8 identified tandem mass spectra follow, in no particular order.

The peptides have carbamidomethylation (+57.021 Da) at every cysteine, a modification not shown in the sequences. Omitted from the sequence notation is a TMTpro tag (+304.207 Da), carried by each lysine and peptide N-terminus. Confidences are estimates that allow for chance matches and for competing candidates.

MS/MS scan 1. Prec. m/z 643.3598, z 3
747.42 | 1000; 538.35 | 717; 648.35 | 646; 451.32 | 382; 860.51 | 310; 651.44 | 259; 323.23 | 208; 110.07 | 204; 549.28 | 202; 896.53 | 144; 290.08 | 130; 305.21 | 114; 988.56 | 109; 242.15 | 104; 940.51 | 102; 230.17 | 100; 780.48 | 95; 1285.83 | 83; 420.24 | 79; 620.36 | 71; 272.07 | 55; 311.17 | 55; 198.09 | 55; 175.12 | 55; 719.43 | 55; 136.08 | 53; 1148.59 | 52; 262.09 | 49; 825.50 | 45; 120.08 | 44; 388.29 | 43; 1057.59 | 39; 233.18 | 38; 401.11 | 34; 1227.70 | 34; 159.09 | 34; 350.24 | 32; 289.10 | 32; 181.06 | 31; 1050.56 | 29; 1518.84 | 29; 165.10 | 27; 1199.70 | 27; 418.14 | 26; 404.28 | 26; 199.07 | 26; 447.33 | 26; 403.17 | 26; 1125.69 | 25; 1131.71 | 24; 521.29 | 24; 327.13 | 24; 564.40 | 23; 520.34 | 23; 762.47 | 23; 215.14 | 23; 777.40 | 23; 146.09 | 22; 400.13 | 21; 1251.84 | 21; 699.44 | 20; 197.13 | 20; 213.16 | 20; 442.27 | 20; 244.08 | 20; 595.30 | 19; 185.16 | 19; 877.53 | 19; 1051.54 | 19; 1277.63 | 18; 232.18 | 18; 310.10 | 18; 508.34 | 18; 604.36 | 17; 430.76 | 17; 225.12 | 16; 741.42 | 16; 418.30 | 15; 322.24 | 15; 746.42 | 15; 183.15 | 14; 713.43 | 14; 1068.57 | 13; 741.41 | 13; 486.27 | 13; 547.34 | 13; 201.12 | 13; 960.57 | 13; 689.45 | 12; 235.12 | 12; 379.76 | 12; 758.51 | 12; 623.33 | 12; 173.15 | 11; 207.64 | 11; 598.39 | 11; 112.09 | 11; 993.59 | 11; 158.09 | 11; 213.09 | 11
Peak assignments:
mz,ion
185.16,internal VL-CO
201.12,internal IS
213.16,internal VL
242.15,internal LQ
262.09,internal CE-CO
272.07,internal CE-H2O
289.10,internal QC
290.08,internal CE
305.21,cleaved tag
400.13,internal QCE-H2O
403.17,internal CEI
418.14,internal QCE
420.24,b1
451.32,y1
520.34,y2-H2O
521.29,a2
538.35,y2
549.28,b2
620.36,a3
648.35,b3
651.44,y3
719.43,a4
747.42,b4
762.47,y4-H2O
780.48,y4
860.51,b5
940.51,y5
960.57,a6
988.56,b6
1050.56,y6-H2O
1051.54,y6-NH3
1068.57,y6
1148.59,b7
1277.63,b8
Top hit: DEVVLQCEISK, almost certain
Modified residues: only the fixed ones | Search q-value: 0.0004 | Taxon: Python bivittatus

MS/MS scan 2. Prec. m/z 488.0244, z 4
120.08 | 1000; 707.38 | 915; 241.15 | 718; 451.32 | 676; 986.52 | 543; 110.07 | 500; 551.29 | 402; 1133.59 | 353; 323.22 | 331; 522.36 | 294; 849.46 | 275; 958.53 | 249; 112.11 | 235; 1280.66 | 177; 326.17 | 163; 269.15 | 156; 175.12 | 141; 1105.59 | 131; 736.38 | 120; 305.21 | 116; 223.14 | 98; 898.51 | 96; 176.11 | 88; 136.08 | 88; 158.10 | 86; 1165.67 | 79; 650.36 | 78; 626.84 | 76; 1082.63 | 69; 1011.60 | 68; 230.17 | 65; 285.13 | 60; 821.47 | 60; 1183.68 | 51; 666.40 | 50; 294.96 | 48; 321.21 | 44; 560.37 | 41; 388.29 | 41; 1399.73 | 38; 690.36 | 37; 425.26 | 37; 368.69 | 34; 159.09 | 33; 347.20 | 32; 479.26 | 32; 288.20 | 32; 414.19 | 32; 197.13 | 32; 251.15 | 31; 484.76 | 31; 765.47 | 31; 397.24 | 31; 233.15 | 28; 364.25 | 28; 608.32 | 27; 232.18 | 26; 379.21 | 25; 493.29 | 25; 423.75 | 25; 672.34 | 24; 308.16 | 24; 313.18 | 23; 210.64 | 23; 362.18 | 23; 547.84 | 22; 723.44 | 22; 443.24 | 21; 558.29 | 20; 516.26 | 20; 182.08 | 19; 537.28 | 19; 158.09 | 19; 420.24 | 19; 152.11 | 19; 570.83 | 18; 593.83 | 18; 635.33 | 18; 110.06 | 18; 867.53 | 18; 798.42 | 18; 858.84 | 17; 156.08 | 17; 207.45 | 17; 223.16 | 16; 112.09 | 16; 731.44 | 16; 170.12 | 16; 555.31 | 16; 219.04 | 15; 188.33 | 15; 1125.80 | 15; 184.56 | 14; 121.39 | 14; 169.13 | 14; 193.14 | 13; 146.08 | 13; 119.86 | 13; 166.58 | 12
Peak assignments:
mz,ion
110.07,H immonium
120.08,F immonium
305.21,cleaved tag
379.21,internal QIH
451.32,y1
484.76,b6-H2O²⁺
493.29,b2
522.36,y2
558.29,b7-H2O²⁺
608.32,b3
650.36,p³⁺
736.38,b4
821.47,a5
849.46,b5
958.53,a6
986.52,b6
1105.59,a7
1133.59,b7
1280.66,b8
Top hit: TSDQIHFFFAK, almost certain
Modified residues: only the fixed ones | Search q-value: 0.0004

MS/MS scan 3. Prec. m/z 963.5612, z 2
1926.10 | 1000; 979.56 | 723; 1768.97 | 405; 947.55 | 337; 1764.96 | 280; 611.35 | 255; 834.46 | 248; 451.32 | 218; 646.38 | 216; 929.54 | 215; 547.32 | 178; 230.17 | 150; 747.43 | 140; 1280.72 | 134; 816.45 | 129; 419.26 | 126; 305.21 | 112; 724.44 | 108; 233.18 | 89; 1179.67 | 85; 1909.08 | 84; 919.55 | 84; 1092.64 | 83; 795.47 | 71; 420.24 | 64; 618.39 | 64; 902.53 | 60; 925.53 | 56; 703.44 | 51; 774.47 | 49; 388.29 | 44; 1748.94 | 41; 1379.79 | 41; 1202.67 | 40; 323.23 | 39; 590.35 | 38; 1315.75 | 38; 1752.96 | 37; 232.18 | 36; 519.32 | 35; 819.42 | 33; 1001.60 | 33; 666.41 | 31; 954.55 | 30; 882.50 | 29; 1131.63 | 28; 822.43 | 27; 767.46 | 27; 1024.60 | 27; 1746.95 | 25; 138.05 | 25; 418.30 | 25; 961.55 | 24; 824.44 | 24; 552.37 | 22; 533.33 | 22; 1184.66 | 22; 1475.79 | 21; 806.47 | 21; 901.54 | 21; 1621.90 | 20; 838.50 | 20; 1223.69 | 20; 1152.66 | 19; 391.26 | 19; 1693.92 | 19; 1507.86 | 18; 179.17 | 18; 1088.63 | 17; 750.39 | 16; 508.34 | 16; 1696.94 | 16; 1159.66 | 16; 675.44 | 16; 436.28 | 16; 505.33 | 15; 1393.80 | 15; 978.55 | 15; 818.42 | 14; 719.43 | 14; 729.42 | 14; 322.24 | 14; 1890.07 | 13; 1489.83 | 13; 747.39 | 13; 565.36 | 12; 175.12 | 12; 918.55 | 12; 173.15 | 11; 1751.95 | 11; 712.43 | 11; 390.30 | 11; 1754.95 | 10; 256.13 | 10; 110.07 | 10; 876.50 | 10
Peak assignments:
mz,ion
305.21,cleaved tag
420.24,b1
451.32,y1
505.33,a2
533.33,b2
552.37,y2
590.35,b3
666.41,y3
675.44,a4
703.44,b4
767.46,y4
774.47,b5
838.50,y5
902.53,b6
925.53,y6
954.55,p-H2O²⁺
1001.60,b7
1024.60,y7
1088.63,b8
1152.66,y8
1159.66,b9
1223.69,y9
1393.80,y11
Top hit: DLGLAQVSATNTK, highly likely
Modified residues: only the fixed ones | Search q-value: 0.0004 | Taxon: Python bivittatus
Likely co-fragmented peptide: NQVTSLPSAICK, charge 2, m/z 963.55; its peaks: b2 547.32, y2 611.35, b3 646.38, y3 724.44, b4 747.43, y4 795.47, b5 834.46, y5 882.50, b6 947.55, y6 979.56, y7 1092.64, b8 1131.63, y8 1179.67, b9 1202.67, y9 1280.72, b10 1315.75, y10 1379.79, b11 1475.79, y11 1507.86

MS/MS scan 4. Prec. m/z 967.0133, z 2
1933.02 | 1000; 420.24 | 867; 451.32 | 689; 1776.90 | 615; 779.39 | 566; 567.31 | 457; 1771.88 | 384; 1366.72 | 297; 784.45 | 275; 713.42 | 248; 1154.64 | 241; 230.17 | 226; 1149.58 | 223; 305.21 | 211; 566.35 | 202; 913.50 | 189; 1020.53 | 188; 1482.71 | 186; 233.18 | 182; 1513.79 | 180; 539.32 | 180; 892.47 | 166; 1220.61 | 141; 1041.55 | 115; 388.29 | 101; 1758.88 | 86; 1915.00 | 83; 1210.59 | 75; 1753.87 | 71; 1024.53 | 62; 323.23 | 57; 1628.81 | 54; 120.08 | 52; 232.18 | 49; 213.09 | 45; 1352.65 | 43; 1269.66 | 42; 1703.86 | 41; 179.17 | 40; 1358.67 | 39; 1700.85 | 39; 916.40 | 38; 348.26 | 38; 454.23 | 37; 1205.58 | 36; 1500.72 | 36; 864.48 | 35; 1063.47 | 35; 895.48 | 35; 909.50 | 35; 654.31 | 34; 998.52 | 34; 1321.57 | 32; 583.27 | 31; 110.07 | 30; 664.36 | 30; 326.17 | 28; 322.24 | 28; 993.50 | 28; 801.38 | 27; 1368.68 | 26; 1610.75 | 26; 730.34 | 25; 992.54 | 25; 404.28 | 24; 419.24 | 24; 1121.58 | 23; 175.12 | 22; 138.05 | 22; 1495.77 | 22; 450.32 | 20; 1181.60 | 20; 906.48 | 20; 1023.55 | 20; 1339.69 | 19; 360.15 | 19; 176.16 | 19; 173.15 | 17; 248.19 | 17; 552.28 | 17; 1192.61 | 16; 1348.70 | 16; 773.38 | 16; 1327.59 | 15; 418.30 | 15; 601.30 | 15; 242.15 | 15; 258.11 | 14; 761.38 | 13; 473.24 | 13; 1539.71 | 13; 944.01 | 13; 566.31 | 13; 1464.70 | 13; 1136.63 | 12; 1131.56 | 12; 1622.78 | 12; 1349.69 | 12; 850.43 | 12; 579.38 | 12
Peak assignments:
mz,ion
120.08,F immonium
213.09,internal PD
242.15,internal LQ
258.11,internal QE
305.21,cleaved tag
326.17,internal PDL
360.15,internal FPD
420.24,b1
451.32,y1
454.23,internal PDLQ
473.24,internal FPDL
539.32,a2
566.35,y2
567.31,b2
583.27,internal PDLQE
654.31,internal PDLQEA
664.36,b3
713.42,y3
761.38,b4-H2O
779.39,b4
784.45,y4
864.48,a5
892.47,b5
895.48,y5-H2O
913.50,y5
992.54,a6
1020.53,b6
1023.55,y6-H2O
1024.53,y6-NH3
1041.55,y6
1121.58,a7
1131.56,b7-H2O
1136.63,y7-H2O
1149.58,b7
1154.64,y7
1192.61,a8
1220.61,b8
1269.66,y8
1348.70,y9-H2O
1366.72,y9
1464.70,b10-H2O
1482.71,b10
1495.77,y10-H2O
1513.79,y10
1933.02,p
Top hit: DFPDLQEAFDK, almost certain
Modified residues: only the fixed ones | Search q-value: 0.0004 | Taxon: Python bivittatus

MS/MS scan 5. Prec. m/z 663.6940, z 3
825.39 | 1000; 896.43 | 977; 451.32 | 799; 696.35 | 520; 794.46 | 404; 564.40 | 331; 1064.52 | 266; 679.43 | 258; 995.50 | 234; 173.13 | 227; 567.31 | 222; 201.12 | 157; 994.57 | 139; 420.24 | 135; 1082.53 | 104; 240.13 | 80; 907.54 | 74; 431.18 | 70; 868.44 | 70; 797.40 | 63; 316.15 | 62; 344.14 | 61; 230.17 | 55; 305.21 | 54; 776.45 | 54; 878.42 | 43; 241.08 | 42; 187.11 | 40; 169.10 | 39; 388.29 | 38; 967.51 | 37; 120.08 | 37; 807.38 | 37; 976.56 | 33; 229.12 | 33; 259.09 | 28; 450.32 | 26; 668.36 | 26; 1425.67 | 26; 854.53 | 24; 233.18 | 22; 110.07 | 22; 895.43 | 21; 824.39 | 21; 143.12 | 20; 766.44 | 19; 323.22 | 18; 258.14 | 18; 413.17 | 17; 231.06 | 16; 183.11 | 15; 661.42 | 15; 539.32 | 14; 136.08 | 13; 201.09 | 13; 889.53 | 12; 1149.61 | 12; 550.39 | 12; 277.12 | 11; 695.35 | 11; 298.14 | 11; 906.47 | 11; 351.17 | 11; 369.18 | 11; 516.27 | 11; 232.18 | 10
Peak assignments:
mz,ion
120.08,F immonium
169.10,internal VS-H2O
173.13,internal SL-CO
183.11,internal SL-H2O
187.11,internal VS
201.09,internal EA
201.12,internal SL
229.12,internal LD
231.06,internal DD
240.13,internal AVS-H2O
241.08,internal EE-H2O
258.14,internal AVS
259.09,internal EE
277.12,internal FE
298.14,internal SLD-H2O
305.21,cleaved tag
316.15,internal SLD
344.14,internal LDD
420.24,b1
431.18,internal SLDD
451.32,y1
539.32,a2
564.40,y2
567.31,b2
661.42,y3-H2O
668.36,a3
679.43,y3
696.35,b3
776.45,y4-H2O
794.46,y4
797.40,a4
807.38,b4-H2O
825.39,b4
868.44,a5
878.42,b5-H2O
889.53,y5-H2O
896.43,b5
907.54,y5
967.51,a6
976.56,y6-H2O
994.57,y6
995.50,b6
1064.52,b7-H2O
1082.53,b7
1425.67,b10
Top hit: DFEEAVSLDDLK, almost certain
Modified residues: only the fixed ones | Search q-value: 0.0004 | Taxon: Python bivittatus

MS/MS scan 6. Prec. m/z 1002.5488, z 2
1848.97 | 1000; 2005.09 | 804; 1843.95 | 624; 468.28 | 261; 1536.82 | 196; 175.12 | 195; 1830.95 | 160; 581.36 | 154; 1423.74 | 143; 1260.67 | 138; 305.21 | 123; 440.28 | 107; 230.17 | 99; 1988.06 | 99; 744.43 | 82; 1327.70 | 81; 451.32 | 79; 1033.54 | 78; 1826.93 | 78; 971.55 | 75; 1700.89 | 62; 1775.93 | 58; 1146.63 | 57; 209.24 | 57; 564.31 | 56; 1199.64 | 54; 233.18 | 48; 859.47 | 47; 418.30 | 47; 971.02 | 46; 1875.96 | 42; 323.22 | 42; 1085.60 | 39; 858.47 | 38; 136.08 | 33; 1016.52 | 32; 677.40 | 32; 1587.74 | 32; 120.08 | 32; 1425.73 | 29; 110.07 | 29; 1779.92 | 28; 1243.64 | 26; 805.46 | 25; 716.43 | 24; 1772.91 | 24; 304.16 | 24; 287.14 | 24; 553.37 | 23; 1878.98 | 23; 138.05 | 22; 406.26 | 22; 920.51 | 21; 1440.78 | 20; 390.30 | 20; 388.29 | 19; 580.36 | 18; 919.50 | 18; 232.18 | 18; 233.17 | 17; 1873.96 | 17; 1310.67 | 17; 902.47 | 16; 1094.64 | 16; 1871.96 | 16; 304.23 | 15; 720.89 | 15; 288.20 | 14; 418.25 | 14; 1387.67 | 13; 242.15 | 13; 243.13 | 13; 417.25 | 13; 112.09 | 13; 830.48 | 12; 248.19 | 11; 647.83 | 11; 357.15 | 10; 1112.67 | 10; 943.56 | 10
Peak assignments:
mz,ion
112.09,R-NH3 immonium
120.08,F immonium
136.08,Y immonium
175.12,y1
287.14,y2-NH3
304.16,y2
305.21,cleaved tag
357.15,internal NNQ
417.25,y3
440.28,a1
468.28,b1
553.37,a2
564.31,y4
581.36,b2
677.40,y5
716.43,a3
744.43,b3
805.46,y6
830.48,a4
858.47,b4
902.47,y7-NH3
919.50,y7
943.56,a5
971.55,b5
1016.52,y8-NH3
1033.54,y8
1085.60,b6
1146.63,y9
1199.64,b7
1243.64,y10-NH3
1260.67,y10
1310.67,b8-NH3
1327.70,b8
1423.74,y11
1440.78,b9
1536.82,y12
Top hit: YLYNLNNQIFIER, almost certain
Modified residues: only the fixed ones | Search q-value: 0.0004 | Taxon: Python bivittatus

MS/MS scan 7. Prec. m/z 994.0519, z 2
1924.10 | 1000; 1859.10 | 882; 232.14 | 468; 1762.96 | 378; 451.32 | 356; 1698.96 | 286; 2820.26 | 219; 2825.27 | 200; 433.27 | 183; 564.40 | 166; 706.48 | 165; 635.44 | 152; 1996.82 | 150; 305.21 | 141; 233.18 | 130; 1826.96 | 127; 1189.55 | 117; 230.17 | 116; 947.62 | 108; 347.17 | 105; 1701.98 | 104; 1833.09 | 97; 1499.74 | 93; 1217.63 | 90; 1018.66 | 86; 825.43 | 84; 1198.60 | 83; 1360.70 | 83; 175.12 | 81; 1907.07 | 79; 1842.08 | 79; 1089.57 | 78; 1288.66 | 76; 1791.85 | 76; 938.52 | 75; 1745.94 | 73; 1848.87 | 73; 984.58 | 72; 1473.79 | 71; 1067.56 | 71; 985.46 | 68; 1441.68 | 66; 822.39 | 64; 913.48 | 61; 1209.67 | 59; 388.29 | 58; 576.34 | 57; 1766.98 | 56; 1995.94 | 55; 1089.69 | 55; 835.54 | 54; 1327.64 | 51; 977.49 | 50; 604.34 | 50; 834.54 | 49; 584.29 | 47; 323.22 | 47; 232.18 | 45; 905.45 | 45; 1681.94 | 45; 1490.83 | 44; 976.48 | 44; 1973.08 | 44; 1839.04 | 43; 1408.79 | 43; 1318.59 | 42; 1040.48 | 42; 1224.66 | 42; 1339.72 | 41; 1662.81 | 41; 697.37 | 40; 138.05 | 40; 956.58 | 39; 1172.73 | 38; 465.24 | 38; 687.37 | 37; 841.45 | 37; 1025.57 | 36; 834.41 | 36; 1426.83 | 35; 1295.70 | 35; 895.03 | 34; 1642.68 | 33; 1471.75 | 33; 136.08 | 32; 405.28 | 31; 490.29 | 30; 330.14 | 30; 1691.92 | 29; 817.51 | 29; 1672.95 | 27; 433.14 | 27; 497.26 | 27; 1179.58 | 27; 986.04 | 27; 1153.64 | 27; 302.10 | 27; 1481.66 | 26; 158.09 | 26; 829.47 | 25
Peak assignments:
mz,ion
305.21,cleaved tag
405.28,a1
433.27,b1
451.32,y1
490.29,b2
564.40,y2
576.34,a3
604.34,b3
635.44,y3
687.37,b4-CH4SO
706.48,y4
817.51,y5-NH3
834.41,b5-CH4SO
834.54,y5
905.45,b6-CH4SO
947.62,y6
976.48,b7-CH4SO
977.49,b7-CH4SO isotope
1018.66,y7
1040.48,b7
1089.57,b8-CH4SO
1089.69,y8
1172.73,y9-CH4SO
1217.63,b9-CH4SO
1288.66,b10-CH4SO
1490.83,y12-CH4SO
Top hit: QGNM[Oxidation]M[Oxidation]AALQAALK, almost certain
Modified residues: oxidation on M4 and oxidation on M5 | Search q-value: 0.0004 | Taxon: Python bivittatus

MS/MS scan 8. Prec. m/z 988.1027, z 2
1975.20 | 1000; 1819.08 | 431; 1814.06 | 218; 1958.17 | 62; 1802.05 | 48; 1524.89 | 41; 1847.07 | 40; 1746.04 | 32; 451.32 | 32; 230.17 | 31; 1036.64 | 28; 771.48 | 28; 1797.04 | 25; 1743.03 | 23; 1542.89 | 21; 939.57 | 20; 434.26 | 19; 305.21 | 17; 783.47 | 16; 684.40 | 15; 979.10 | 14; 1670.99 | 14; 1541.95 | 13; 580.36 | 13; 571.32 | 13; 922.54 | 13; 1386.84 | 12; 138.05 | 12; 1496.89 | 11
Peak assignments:
mz,ion
305.21,cleaved tag
434.26,b1
451.32,y1
571.32,b2
580.36,y2
684.40,b3
771.48,y10²⁺
783.47,b4
922.54,b5-NH3
939.57,b5
979.10,p-H2O²⁺
1496.89,a10
1524.89,b10
1541.95,y10
1975.20,p
Top hit: EHLVRPLFVEK, highly likely
Modified residues: only the fixed ones | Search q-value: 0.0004 | Taxon: Python bivittatus

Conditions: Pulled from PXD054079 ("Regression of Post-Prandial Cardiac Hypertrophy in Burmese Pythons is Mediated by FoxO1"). The sample under study is from Python bivittatus. Ventricle lysed in SDS buffer, reduced/alkylated, SP3 digestion with Lys-C/trypsin, TMTpro 16-plex labelling, high-pH reversed-phase fractionation into 12 fractions, nano C18 LC on Q Exactive HF-X, HCD MS2 data-dependent top-15. The peptides come from proteins digested with trypsin. Which instrument? Q Exactive HF-X. Charge deconvolution was applied to those fragments whose charge was readable.